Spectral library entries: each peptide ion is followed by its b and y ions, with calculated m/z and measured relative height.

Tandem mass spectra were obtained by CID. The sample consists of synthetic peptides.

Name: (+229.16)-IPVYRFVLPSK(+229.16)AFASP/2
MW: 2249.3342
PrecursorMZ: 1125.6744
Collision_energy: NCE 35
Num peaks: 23
343.254 50 b(1)
701.426 10 b(10)++
702.439 20 b(4)
774.959 10 y(12)++
858.540 40 b(5)
880.055 60 b(11)++
906.024 40 y(14)++
915.574 160 b(12)++
936.535 10 y(7)
954.551 120 y(15)++
989.108 440 b(13)++
1005.608 10 b(6)
1024.627 270 b(14)++
1033.588 220 y(8)
1068.143 999 b(15)++
1104.677 100 b(7)
1146.672 40 y(9)
1217.761 200 b(8)
1392.809 30 y(11)
1401.846 20 b(10)
1548.910 10 y(12)
1811.042 20 y(14)
1908.094 120 y(15)

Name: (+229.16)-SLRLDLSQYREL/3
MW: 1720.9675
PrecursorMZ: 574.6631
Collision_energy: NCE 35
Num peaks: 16
293.697 98 b(3)++
317.202 14 b(1)
398.203 28 y(6)++
407.753 999 b(5)++
417.246 28 y(3)
430.286 42 b(2)
464.295 28 b(6)++
507.811 56 b(7)++
512.259 42 y(8)++
580.309 42 y(4)
653.372 84 b(9)++
703.394 14 y(11)++
708.367 70 y(5)
795.400 155 y(6)
908.484 267 y(7)
1023.511 14 y(8)

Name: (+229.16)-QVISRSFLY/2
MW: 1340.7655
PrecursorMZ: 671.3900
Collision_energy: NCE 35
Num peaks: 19
295.165 50 y(2)
358.229 320 b(1)
407.261 190 b(5)++
442.234 120 y(3)
443.245 10 y(7)++
450.777 130 b(6)++
457.297 230 b(2)
492.779 30 y(8)++
524.311 370 b(7)++
570.381 220 b(3)
580.853 999 b(8)++
685.367 30 y(5)
772.399 140 y(6)
813.514 20 b(5)
885.483 290 y(7)
900.546 20 b(6)
984.551 440 y(8)
1047.615 80 b(7)
1160.699 30 b(8)

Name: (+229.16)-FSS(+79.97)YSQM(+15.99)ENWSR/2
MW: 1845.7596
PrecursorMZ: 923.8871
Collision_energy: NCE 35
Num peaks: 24
262.151 20 y(2)
377.239 290 b(1)
448.230 200 y(3)
464.271 190 b(2)
483.709 20 y(7)++
562.273 639 y(4)
608.756 10 y(9)++
631.269 40 b(3)
691.316 180 y(5)
692.255 90 y(10)++
735.771 390 y(11)++
838.351 430 y(6)
881.364 130 b(5)
966.410 220 y(7)
1009.423 60 b(6)
1053.442 490 y(8)
1156.458 80 b(7)
1216.505 999 y(9)
1285.501 460 b(8)
1383.504 70 y(10)
1399.544 110 b(9)
1470.536 120 y(11)
1585.623 80 b(10)
1672.655 60 b(11)

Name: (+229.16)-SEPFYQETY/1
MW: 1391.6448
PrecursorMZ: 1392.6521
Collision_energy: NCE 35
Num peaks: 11
446.245 270 b(2)
540.230 10 y(4)
543.298 40 b(3)
690.366 310 b(4)
703.293 10 y(5)
853.429 509 b(5)
947.415 280 y(7)
981.488 699 b(6)
1076.457 30 y(8)
1110.531 999 b(7)
1211.578 699 b(8)

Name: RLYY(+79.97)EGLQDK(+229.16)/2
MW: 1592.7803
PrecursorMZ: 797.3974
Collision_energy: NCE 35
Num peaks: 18
270.192 10 b(2)
376.276 819 y(1)
433.256 180 b(3)
491.303 90 y(2)
619.361 110 y(3)
676.285 70 b(4)
719.347 130 y(9)++
732.445 90 y(4)
789.467 999 y(5)
805.328 80 b(5)
862.349 70 b(6)
918.509 50 y(6)
975.434 70 b(7)
1103.492 130 b(8)
1161.539 50 y(7)
1218.519 559 b(9)
1324.602 90 y(8)
1437.686 100 y(9)

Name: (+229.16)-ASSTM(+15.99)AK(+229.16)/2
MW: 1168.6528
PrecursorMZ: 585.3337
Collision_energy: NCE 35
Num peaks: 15
301.207 168 b(1)
348.202 18 y(4)++
376.276 239 y(1)
388.239 137 b(2)
391.718 18 y(5)++
435.234 22 y(6)++
447.313 137 y(2)
475.271 133 b(3)
576.319 999 b(4)
594.348 49 y(3)
695.396 75 y(4)
723.354 66 b(5)
782.428 203 y(5)
794.392 115 b(6)
869.460 150 y(6)

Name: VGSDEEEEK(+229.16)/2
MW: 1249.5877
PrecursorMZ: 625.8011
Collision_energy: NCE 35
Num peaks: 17
244.129 40 b(3)
359.156 130 b(4)
376.276 999 y(1)
446.727 20 y(5)++
488.199 170 b(5)
504.240 90 y(6)++
505.318 919 y(2)
547.756 240 y(7)++
576.267 210 y(8)++
634.361 869 y(3)
746.284 240 b(7)
763.404 729 y(4)
875.326 220 b(8)
892.446 290 y(5)
1007.473 100 y(6)
1094.505 20 y(7)
1151.526 20 y(8)

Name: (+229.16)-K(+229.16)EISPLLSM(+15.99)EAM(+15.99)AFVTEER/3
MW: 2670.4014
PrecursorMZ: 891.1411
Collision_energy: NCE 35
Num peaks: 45
294.218 30 b(1)++
304.162 151 y(2)
358.739 182 b(2)++
415.281 151 b(3)++
433.204 91 y(3)
458.797 212 b(4)++
499.734 30 y(8)++
507.323 272 b(5)++
534.252 363 y(4)
535.253 61 y(9)++
563.865 787 b(6)++
587.428 121 b(1)
620.407 999 b(7)++
633.320 333 y(5)
663.924 575 b(8)++
673.292 61 y(11)++
716.471 212 b(2)
737.441 212 b(9)++
773.350 121 y(13)++
780.389 454 y(6)
801.962 757 b(10)++
829.555 242 b(3)
837.481 726 b(11)++
851.426 636 y(7)
878.418 212 y(15)++
910.999 212 b(12)++
916.587 333 b(4)
921.934 61 y(16)++
946.517 424 b(13)++
978.476 61 y(17)++
998.461 333 y(8)
1013.640 61 b(5)
1020.052 363 b(14)++
1042.998 61 y(18)++
1069.498 636 y(9)
1120.109 91 b(16)++
1126.724 242 b(6)
1184.631 182 b(17)++
1198.541 545 y(10)
1239.808 333 b(7)
1249.152 182 b(18)++
1326.840 91 b(8)
1345.576 61 y(11)
1432.608 212 y(12)
1545.692 61 y(13)

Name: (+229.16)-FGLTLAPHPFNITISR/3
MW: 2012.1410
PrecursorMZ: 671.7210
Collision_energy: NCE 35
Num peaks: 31
262.151 10 y(2)
375.235 10 y(3)
377.239 30 b(1)
434.260 10 b(2)
474.269 160 y(8)++
476.283 70 y(4)
533.816 470 b(8)++
542.799 70 y(9)++
547.344 30 b(3)
582.342 40 b(9)++
589.367 40 y(5)
591.325 330 y(10)++
626.844 20 y(11)++
648.392 140 b(4)
655.877 90 b(10)++
703.410 100 y(6)
712.898 50 b(11)++
733.909 20 y(13)++
761.476 230 b(5)
769.440 60 b(12)++
818.962 20 y(15)++
819.964 30 b(13)++
832.513 849 b(6)
850.478 70 y(7)
876.506 10 b(14)++
920.022 10 b(15)++
929.566 110 b(7)
947.531 999 y(8)
1066.625 100 b(8)
1084.590 50 y(9)
1181.643 80 y(10)